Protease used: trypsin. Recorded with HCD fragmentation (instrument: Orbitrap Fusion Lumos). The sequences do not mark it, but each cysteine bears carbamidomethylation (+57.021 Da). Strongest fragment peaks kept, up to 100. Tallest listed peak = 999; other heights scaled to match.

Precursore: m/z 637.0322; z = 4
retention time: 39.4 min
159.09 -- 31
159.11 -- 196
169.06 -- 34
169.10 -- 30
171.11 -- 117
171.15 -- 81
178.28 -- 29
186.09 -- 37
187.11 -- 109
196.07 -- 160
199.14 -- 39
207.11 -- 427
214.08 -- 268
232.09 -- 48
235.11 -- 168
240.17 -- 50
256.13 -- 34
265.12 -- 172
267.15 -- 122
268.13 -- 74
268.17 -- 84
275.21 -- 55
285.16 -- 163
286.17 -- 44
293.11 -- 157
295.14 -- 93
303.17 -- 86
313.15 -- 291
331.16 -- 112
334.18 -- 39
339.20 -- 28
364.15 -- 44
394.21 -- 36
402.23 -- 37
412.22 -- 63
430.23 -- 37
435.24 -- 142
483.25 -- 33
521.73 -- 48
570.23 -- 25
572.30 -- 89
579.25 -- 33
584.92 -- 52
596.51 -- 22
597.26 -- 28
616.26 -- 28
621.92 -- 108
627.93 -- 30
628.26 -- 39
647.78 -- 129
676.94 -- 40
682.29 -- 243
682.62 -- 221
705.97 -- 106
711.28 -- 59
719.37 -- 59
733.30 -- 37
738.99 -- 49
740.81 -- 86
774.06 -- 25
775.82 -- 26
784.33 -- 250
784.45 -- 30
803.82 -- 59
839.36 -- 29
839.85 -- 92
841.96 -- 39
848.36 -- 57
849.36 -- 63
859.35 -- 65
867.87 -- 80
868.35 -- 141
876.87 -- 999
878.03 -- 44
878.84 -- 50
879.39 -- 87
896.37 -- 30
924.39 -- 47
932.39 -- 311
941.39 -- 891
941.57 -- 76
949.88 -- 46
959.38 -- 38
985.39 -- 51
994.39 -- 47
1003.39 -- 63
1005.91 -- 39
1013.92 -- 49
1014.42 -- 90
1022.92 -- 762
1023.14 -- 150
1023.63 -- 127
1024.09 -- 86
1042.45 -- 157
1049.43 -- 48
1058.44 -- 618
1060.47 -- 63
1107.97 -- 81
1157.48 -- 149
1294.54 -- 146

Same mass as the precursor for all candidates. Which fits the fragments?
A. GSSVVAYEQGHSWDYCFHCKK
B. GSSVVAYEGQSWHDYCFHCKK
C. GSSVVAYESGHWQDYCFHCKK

B, which is GSSVVAYEGQSWHDYCFHCKK.

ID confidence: high
Ion assignments:
y2	275.21
y3	435.24
y4	572.30
y5	719.37
y6	879.39
y7	1042.45
y7++	521.73
y8	1157.48
y8++	579.25
y9	1294.54
y9++	647.78
y10++	740.81
y11++	784.33
y12++	848.36
y13++	876.87
y13+++	584.92
y14++	941.39
y14+++	627.93
y15++	1022.92
y15+++	682.29
y16++	1058.44
y16+++	705.97
y17++	1107.97
y17+++	738.99
b3	232.09
b4	331.16
b5	430.23
y8-H2O++	570.23
y11-NH3++	775.82
y12-H2O++	839.36
y12-NH3++	839.85
y13-H2O++	867.87
y13-NH3++	868.35
y14-H2O++	932.39
y15-H2O++	1013.92
y15-NH3++	1014.42
y16-H2O++	1049.43
b3-H2O	214.08
b4-H2O	313.15
b5-H2O	412.22
b6-H2O	483.25
a4	303.17
a5	402.23
int. SV-CO	159.11
int. SV-H2O	169.10
int. VA	171.11
int. VV-CO	171.15
int. GQ	186.09
int. SV	187.11
int. VV	199.14
int. AY-CO	207.11
int. AY	235.11
int. YE-CO	265.12
int. SVV-H2O	268.17
int. SVV	286.17
int. YE	293.11
int. VAY	334.18
int. AYE	364.15
immonium W	159.09
y14+++ isotope	628.26